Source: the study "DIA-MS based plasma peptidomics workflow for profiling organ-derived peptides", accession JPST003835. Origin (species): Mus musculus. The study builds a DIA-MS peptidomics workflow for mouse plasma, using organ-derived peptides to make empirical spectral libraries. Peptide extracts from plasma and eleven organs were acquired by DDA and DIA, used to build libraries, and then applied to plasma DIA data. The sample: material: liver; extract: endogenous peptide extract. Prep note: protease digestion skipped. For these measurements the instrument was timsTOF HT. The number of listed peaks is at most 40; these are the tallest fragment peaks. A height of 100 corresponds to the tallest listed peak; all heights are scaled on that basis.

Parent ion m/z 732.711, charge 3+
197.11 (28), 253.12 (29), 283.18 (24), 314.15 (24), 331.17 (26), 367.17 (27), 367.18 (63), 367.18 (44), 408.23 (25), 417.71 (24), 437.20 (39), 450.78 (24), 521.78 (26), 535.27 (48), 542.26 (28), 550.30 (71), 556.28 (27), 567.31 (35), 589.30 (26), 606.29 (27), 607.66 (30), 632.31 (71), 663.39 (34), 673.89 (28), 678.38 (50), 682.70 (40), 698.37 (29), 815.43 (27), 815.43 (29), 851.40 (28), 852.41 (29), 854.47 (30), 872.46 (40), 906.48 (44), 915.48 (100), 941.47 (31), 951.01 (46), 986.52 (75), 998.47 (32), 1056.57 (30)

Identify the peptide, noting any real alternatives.
SHAAPAATSGFVGAVGHKLPSFS (prob. 99%)

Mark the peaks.
915.48 -> y19++, 986.52 -> y21++, 550.30 -> y11++, 367.18 -> b4, 678.38 -> y6, 535.27 -> b6, 951.01 -> y20++, 906.48 -> y19-H2O++, 872.46 -> y8, 437.20 -> y4, 998.47 -> b11, 253.12 -> y2, 815.43 -> y7, 852.41 -> b10 13C, 197.11 -> a2, 851.40 -> b10, 606.29 -> b7, 815.43 -> b18-NH3++, 521.78 -> y10++, 408.23 -> y7++

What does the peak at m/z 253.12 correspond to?
The ion at m/z 253.12 is y2, corresponding to the last 2 residues (FS), charge 1+.

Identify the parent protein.
Peroxisomal multifunctional enzyme type 2 (Hsd17b4, P51660), residues 313 to 335.